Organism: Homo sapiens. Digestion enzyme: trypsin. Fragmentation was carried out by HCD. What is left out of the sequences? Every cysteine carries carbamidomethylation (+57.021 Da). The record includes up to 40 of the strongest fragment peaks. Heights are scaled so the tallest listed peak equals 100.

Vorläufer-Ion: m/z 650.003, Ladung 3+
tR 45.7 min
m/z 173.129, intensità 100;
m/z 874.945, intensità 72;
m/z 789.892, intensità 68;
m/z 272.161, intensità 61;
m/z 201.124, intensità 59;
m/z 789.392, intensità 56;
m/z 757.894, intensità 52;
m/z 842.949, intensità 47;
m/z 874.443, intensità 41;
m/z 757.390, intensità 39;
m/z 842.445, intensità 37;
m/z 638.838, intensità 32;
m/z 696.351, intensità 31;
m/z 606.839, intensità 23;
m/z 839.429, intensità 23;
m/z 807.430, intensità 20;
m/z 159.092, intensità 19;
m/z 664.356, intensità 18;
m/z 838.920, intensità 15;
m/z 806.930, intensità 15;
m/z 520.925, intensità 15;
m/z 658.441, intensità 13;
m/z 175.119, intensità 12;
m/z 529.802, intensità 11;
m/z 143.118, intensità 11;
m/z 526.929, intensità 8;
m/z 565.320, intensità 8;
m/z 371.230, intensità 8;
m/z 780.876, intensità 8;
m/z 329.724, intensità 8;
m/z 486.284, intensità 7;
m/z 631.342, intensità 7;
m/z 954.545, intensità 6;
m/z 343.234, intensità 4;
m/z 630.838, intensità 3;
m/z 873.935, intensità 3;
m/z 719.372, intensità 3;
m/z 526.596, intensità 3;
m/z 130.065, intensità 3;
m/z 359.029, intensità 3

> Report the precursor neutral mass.
1946.987 Da, i.e. (m/z − 1.00728) × 3.

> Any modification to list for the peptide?
Yes, list oxidation on M7.

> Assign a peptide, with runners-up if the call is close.
SIAVWDM(ox)ASPTDITLRR
Assignment confidence: 99%

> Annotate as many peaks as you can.
173.129  a2
874.945  y15++ 13C
789.892  y13++ 13C
272.161  b3
201.124  b2
789.392  y13++
757.894  y13-CH4SO++ 13C
842.949  y15-CH4SO++ 13C
874.443  y15++
757.390  y13-CH4SO++
842.445  y15-CH4SO++
638.838  y11++
696.351  y12++
606.839  y11-CH4SO++
839.429  y14++ 13C
807.430  y14-CH4SO++ 13C
159.092  Imm-W
664.356  y12-CH4SO++
838.920  y14++
806.930  y14-CH4SO++
658.441  y5
175.119  y1
529.802  y9++
565.320  y10++
371.230  b4
780.876  y13-NH3++
329.724  y5++
486.284  y8++
954.545  y8-NH3
343.234  a4

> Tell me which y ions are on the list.
y1, y5, y8, y9, y10, y11, y12, y13, y14 and y15.

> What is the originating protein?
F-box/WD repeat-containing protein 1A (BTRC, Q9Y297), residues 404 to 420.

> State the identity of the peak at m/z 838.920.
For m/z 838.920, the assignment is y14++: the last 14 residues (VWDMASPTDITLRR), charge 2+.